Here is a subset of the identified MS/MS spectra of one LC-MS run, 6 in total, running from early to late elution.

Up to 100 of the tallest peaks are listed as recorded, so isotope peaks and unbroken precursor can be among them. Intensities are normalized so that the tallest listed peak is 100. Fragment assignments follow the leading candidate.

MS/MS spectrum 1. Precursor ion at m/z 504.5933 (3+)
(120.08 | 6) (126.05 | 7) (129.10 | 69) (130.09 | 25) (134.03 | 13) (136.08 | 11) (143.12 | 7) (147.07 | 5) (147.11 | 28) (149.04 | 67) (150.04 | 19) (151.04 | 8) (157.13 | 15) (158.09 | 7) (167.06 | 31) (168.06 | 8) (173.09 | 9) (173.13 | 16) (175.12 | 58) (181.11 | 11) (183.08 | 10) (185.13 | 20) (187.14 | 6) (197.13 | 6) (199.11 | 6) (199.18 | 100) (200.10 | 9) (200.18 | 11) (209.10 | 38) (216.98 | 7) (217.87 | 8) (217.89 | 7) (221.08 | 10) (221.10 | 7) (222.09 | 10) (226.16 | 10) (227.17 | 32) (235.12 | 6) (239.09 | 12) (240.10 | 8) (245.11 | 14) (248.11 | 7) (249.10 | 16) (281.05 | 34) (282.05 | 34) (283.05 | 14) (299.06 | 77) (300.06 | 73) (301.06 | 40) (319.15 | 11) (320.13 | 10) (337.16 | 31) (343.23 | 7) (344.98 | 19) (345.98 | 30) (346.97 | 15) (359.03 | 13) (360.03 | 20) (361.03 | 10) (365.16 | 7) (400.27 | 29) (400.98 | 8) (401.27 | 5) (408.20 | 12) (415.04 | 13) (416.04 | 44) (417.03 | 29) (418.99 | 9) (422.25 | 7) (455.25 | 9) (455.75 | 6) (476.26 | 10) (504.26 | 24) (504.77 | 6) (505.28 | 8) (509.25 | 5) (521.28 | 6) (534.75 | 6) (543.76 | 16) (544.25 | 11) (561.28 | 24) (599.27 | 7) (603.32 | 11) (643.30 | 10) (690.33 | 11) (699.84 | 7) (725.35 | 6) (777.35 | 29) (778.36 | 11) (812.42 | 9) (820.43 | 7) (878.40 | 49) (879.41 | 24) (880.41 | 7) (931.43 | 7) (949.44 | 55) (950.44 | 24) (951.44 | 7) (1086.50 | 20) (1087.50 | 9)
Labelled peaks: 158.09 [y1-NH3], 175.12 [y1], 199.18 [a2], 200.18 [a2 isotope], 227.17 [b2], 337.16 [int. AQH], 400.27 [y3], 401.27 [y3 isotope], 408.20 [int. AQHA], 534.75 [y9-H2O^2+], 543.76 [y9^2+], 544.25 [y9^2+ isotope], 561.28 [y4], 599.27 [y10-NH3^2+], 643.30 [y11^2+], 690.33 [y5], 699.84 [y12^2+], 777.35 [y6], 778.36 [y6 isotope], 878.40 [y7], 879.41 [y7 isotope], 880.41 [y7 2nd isotope], 931.43 [y8-H2O], 949.44 [y8], 950.44 [y8 isotope], 951.44 [y8 2nd isotope], 1086.50 [y9], 1087.50 [y9 isotope]
Sequence: LLAQHATSEC[+58.0055]PKR
Estimated confidence: probable
Measured neutral mass: 1510.758 Da

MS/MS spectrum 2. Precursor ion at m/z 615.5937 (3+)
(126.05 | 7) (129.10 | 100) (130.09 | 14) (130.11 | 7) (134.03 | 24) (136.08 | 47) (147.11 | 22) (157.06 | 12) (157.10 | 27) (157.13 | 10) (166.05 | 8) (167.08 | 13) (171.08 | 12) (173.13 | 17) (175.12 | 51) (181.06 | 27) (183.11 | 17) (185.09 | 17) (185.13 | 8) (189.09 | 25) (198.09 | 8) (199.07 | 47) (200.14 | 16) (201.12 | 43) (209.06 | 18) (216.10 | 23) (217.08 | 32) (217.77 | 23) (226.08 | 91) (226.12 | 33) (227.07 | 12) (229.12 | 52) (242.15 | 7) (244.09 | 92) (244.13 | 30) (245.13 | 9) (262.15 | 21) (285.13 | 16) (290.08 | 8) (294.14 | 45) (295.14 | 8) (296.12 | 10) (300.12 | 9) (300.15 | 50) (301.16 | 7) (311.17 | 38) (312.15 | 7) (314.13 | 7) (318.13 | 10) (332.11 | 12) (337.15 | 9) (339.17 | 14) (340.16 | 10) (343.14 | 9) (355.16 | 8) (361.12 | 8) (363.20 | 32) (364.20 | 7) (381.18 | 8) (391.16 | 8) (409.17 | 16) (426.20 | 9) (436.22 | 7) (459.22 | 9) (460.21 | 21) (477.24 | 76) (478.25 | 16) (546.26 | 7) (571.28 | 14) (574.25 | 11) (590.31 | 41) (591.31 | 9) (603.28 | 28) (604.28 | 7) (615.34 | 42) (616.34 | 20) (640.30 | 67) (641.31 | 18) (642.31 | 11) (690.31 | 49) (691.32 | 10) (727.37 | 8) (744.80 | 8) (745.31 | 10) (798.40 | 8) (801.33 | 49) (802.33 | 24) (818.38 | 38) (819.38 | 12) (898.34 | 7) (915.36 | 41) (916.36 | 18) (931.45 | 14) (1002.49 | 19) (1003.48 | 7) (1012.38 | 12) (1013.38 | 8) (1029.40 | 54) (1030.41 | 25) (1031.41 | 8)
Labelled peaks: 136.08 [Imm-Y], 175.12 [y1], 216.10 [a2], 226.08 [b2-H2O], 227.07 [b2-NH3], 244.09 [b2], 245.13 [y2-NH3], 262.15 [y2], 332.11 [int. SED], 339.17 [b3-H2O], 363.20 [y3], 364.20 [y3 isotope], 426.20 [b4-H2O], 460.21 [y4-NH3], 477.24 [y4], 478.25 [y4 isotope], 640.30 [y5], 641.31 [y5 isotope], 642.31 [y5 2nd isotope], 744.80 [y12^2+], 745.31 [y12^2+ isotope], 801.33 [y6], 802.33 [y6 isotope], 898.34 [y7-NH3], 915.36 [y7], 916.36 [y7 isotope], 1012.38 [y8-NH3], 1013.38 [y8-NH3 isotope], 1029.40 [y8], 1030.41 [y8 isotope], 1031.41 [y8 2nd isotope]
Sequence: ENISEDKNNC[+58.0055]YNTSR
Estimated confidence: probable
Measured neutral mass: 1843.759 Da
Probable co-eluting peptide: VEALQSGGGQER (2+), giving 229.12 [b2], 300.15 [b3], 546.26 [y5], 603.28 [y6], 690.31 [y7], 818.38 [y8], 931.45 [y9], 1002.49 [y10]

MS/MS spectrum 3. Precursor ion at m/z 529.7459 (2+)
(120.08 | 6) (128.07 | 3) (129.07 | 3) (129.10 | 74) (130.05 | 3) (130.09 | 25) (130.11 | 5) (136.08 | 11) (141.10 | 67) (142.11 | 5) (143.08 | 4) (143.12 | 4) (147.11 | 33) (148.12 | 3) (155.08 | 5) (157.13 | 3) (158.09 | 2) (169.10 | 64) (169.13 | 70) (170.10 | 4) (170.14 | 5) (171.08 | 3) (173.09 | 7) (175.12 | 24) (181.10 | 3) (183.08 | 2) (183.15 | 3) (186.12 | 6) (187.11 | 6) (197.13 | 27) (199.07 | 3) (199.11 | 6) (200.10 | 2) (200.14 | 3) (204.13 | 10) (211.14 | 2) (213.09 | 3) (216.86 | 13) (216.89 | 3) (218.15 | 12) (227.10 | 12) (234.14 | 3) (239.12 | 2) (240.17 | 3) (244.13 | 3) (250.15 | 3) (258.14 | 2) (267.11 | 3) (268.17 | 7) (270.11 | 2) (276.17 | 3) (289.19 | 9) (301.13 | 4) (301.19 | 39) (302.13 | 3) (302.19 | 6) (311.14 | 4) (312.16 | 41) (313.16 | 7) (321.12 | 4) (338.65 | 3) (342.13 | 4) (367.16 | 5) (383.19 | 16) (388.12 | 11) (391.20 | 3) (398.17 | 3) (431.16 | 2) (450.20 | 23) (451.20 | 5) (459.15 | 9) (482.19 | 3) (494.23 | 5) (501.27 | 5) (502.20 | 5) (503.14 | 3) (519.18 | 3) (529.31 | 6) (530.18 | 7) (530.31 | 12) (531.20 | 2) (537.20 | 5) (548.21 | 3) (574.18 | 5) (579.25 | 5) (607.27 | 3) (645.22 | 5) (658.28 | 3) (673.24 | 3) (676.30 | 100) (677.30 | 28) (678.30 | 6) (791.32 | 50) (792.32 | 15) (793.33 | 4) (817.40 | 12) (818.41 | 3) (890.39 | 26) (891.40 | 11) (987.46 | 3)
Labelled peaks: 129.10 [y1-H2O], 130.09 [y1-NH3], 130.11 [y1-H2O isotope], 141.10 [a2], 142.11 [a2 isotope], 143.08 [int. AA], 147.11 [y1], 148.12 [y1 isotope], 169.10 [b2], 169.13 [int. PV-CO], 170.10 [b2 isotope], 170.14 [int. PV-CO isotope], 197.13 [int. PV], 199.11 [int. PE-CO], 200.14 [y2-H2O], 213.09 [int. DP], 218.15 [y2], 227.10 [int. PE], 240.17 [a3], 250.15 [b3-H2O], 268.17 [b3], 289.19 [y3], 312.16 [int. PVD], 313.16 [int. PVD isotope], 338.65 [y6^2+], 342.13 [int. DPE], 383.19 [b4], 388.12 [int. PEC[+58.0055]], 450.20 [y4], 451.20 [y4 isotope], 459.15 [int. PEC[+58.0055]A], 494.23 [y9^2+], 503.14 [int. DPEC[+58.0055]], 579.25 [y5], 658.28 [y6-H2O], 676.30 [y6], 677.30 [y6 isotope], 678.30 [y6 2nd isotope], 791.32 [y7], 792.32 [y7 isotope], 793.33 [y7 2nd isotope], 890.39 [y8], 891.40 [y8 isotope]
Sequence: APVDPEC[+58.0055]AAK
Estimated confidence: probable
Measured neutral mass: 1057.477 Da

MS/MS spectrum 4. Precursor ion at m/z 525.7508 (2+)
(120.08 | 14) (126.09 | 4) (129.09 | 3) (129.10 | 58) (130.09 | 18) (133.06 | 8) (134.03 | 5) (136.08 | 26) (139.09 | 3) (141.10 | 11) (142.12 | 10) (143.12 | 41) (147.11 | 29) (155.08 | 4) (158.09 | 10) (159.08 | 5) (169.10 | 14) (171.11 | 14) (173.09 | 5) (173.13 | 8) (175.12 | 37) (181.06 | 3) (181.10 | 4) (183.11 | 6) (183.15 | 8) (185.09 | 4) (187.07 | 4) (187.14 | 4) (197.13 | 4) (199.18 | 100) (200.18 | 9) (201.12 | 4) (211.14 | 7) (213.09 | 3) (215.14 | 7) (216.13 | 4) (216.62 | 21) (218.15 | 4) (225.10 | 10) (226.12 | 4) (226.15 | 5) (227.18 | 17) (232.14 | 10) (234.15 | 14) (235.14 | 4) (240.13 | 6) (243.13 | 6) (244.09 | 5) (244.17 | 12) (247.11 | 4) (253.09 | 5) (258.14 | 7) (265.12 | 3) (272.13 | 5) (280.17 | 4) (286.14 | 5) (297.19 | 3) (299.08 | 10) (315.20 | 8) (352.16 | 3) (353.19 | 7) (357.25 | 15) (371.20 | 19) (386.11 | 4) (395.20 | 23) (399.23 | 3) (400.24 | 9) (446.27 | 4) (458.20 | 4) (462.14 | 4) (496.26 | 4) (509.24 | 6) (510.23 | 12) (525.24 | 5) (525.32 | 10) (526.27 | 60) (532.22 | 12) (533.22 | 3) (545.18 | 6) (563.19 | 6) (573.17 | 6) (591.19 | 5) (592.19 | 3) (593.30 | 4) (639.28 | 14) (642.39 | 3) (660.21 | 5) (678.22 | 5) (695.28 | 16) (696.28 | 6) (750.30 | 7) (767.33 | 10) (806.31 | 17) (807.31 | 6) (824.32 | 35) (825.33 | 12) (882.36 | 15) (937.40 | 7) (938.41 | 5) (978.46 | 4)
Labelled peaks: 129.10 [y1-H2O], 130.09 [y1-NH3], 136.08 [Imm-Y], 147.11 [y1], 199.18 [a2], 200.18 [a2 isotope], 216.13 [y2-H2O], 227.18 [b2], 234.15 [y2], 353.19 [y3-H2O], 371.20 [y3], 386.11 [int. C[+58.0055]HS], 462.14 [int. YC[+58.0055]H], 532.22 [y4], 533.22 [y4 isotope], 591.19 [int. EYC[+58.0055]H], 592.19 [int. EYC[+58.0055]H isotope], 695.28 [y5], 696.28 [y5 isotope], 806.31 [y6-H2O], 807.31 [y6-H2O isotope], 824.32 [y6], 825.33 [y6 isotope], 937.40 [y7], 938.41 [y7 isotope]
Sequence: LIEYC[+58.0055]HSK
Estimated confidence: probable
Measured neutral mass: 1049.487 Da

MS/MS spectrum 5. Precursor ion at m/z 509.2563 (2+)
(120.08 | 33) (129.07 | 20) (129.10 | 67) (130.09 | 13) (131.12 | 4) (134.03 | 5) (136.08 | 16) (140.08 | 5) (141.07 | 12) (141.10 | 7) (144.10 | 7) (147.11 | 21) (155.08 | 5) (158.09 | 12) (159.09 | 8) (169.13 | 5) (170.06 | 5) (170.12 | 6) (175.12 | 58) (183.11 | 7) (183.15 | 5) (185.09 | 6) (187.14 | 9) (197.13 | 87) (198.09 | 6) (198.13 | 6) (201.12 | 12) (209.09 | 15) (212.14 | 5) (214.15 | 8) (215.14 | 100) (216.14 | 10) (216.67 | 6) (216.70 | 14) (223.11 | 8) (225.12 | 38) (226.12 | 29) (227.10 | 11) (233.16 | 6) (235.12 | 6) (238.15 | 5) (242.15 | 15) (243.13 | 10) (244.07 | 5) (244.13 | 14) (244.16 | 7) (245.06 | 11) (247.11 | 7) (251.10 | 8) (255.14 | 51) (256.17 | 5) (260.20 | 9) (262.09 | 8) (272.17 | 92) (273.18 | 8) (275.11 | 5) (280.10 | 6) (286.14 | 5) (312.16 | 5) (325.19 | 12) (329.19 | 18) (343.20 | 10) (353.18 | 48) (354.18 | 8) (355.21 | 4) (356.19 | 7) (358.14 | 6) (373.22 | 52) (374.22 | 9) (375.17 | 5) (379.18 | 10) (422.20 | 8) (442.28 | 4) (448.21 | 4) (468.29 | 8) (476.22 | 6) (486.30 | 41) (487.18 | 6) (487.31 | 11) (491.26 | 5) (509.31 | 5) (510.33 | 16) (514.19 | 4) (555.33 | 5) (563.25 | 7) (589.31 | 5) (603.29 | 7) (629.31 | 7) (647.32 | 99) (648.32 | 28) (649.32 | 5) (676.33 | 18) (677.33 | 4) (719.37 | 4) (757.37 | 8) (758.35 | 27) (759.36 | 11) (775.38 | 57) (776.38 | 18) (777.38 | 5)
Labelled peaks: 158.09 [y1-NH3], 175.12 [y1], 214.15 [int. LQ-CO], 215.14 [a2], 216.14 [a2 isotope], 225.12 [b2-H2O], 242.15 [int. LQ], 243.13 [b2], 247.11 [int. C[+58.0055]L-CO], 255.14 [y2-NH3], 272.17 [y2], 273.18 [y2 isotope], 275.11 [int. C[+58.0055]L], 343.20 [a3], 353.18 [b3-H2O], 354.18 [b3-H2O isotope], 355.21 [y3-H2O], 356.19 [y3-NH3], 373.22 [y3], 374.22 [y3 isotope], 379.18 [y6-H2O^2+], 468.29 [y4-H2O], 486.30 [y4], 487.31 [y4 isotope], 514.19 [b4-H2O], 629.31 [y5-H2O], 647.32 [y5], 648.32 [y5 isotope], 757.37 [y6-H2O], 758.35 [y6-NH3], 759.36 [y6-NH3 isotope], 775.38 [y6], 776.38 [y6 isotope], 777.38 [y6 2nd isotope]
Sequence: ELQC[+58.0055]LTPR
Estimated confidence: probable
Measured neutral mass: 1016.498 Da

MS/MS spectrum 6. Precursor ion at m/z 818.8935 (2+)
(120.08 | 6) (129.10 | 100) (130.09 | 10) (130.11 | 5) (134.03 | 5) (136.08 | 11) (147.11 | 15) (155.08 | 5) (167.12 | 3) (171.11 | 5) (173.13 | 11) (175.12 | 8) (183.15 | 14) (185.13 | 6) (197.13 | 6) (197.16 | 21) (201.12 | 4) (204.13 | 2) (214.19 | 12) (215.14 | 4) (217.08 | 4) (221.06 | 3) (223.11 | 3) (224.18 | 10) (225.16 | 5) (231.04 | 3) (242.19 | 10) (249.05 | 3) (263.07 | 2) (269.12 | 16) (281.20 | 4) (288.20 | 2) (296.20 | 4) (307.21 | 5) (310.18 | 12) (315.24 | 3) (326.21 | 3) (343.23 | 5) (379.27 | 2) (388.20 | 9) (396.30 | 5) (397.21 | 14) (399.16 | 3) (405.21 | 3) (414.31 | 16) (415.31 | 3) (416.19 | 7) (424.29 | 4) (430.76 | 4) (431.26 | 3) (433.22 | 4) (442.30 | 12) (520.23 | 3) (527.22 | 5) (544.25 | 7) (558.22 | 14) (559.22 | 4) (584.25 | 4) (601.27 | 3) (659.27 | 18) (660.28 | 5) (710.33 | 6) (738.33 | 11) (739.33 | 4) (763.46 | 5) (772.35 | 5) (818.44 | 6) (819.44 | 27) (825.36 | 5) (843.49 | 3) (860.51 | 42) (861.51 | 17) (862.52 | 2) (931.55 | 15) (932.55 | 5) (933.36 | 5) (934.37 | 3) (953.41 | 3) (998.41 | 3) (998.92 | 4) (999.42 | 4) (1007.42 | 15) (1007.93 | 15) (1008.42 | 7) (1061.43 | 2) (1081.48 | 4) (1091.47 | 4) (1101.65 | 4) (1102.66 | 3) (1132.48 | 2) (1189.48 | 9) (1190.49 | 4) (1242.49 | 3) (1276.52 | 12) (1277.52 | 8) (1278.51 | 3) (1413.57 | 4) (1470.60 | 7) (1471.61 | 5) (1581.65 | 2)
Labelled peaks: 134.03 [a1], 175.12 [y1], 221.06 [a2], 231.04 [b2-H2O], 249.05 [b2], 288.20 [y2], 430.76 [y7^2+], 431.26 [y7^2+ isotope], 763.46 [y6], 843.49 [y7-NH3], 860.51 [y7], 861.51 [y7 isotope], 862.52 [y7 2nd isotope], 931.55 [y8], 932.55 [y8 isotope], 1101.65 [y10], 1102.66 [y10 isotope]
Sequence: C[+58.0055]SDGDGLAPPQHLIR
Estimated confidence: probable
Measured neutral mass: 1635.772 Da

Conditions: Sample: Mus musculus. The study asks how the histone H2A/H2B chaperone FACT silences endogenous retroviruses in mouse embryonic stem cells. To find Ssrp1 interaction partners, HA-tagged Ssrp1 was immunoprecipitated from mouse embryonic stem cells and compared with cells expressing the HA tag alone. Enzymatic digestion was performed using trypsin. Mass spectrometer: Q Exactive. Fragmentation method: HCD.